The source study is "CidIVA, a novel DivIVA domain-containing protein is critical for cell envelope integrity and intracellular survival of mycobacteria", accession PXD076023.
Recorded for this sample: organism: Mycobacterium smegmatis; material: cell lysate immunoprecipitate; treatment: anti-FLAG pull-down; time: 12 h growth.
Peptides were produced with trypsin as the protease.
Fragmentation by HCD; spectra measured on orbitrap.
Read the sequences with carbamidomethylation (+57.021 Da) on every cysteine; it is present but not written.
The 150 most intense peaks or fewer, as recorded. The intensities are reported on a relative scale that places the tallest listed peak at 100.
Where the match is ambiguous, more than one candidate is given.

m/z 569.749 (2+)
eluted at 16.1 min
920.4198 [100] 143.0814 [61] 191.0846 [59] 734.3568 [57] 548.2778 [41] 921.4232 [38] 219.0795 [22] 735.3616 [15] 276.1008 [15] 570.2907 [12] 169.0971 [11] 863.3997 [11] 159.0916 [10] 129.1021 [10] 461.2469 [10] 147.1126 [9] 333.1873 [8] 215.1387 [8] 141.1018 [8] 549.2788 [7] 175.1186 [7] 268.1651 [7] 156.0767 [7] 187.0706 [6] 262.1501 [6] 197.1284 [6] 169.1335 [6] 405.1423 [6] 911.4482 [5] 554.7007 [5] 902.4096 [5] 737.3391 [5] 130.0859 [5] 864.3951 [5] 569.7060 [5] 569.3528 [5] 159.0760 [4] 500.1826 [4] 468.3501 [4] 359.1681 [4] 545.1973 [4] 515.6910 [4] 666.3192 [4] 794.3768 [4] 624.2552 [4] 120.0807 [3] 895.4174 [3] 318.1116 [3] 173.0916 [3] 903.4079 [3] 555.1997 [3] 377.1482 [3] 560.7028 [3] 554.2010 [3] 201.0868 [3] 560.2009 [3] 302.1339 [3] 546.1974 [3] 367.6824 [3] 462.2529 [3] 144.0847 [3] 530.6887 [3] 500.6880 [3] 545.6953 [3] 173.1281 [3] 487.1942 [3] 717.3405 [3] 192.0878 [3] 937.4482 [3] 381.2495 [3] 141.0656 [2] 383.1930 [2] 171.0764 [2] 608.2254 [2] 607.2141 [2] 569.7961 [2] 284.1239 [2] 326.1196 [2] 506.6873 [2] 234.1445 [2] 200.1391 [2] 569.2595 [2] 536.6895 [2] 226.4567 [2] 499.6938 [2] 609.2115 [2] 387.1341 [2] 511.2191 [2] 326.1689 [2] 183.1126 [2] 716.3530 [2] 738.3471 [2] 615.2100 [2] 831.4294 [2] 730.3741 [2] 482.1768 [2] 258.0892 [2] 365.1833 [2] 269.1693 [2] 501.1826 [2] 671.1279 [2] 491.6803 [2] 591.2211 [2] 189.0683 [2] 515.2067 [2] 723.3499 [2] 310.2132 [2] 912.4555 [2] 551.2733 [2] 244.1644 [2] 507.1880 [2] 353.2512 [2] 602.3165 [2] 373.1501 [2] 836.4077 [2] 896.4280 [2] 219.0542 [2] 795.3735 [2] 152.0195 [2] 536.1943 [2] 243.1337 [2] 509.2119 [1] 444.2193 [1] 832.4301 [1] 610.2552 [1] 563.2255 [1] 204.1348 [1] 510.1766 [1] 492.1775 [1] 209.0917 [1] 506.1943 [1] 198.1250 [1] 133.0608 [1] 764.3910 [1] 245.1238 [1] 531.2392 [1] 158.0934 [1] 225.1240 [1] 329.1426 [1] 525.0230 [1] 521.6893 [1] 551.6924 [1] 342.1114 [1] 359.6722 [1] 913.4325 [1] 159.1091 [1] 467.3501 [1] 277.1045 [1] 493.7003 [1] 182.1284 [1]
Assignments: 175.1186: y1; 262.1501: y2; 333.1873: y3; 461.2469: y4; 548.2778: y5; 734.3568: y6; 367.6824: y6++; 863.3997: y7; 920.4198: y8; 219.0795: b2; 276.1008: b3; 405.1423: b4; 591.2211: b5; 158.0934: y1-NH3; 245.1238: y2-NH3; 444.2193: y4-NH3; 716.3530: y6-H2O; 359.1681: y6-NH3++; 902.4096: y8-H2O; 258.0892: b3-H2O; 387.1341: b4-H2O; 191.0846: a2; 377.1482: a4; 563.2255: a5; 141.0656: int(AS-H2O); 159.0760: int(AS); 187.0706: int(GE); 189.0683: int(MG); 318.1116: int(MGE); 373.1501: int(GEW); 159.0916: immonium W; 192.0878: a2 isotope; 277.1045: b3 isotope; 359.6722: y6-NH3++ isotope; 462.2529: y4 isotope; 549.2788: y5 isotope; 735.3616: y6 isotope; 864.3951: y7 isotope; 903.4079: y8-H2O isotope; 921.4232: y8 isotope
Potential peptides:
1. SMGEWSQASR (confidence 99%)
Modifications: none
Elemental formula: C46H71N15O17S
Calculated monoisotopic mass: 1137.4873 Da
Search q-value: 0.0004
Residues the ladder does not order: S1-M2